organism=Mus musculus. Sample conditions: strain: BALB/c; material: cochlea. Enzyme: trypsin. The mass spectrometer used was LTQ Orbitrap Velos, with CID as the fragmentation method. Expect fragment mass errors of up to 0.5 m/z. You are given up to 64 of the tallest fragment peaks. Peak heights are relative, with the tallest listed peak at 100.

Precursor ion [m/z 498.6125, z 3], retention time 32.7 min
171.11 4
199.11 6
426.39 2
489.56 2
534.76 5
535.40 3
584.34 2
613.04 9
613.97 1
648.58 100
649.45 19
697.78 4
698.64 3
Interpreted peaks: 534.76 = y9++ | 613.04 = y11++ | 648.58 = y12++ | 697.78 = y13++ | 199.11 = b2 | 171.11 = a2
Ranked matches:
1) VVAGVATALAH(cam)KYH [speculative]
2) VVAGVATALAHKYH(cam) [speculative]
Neutral mass: 1492.816 Da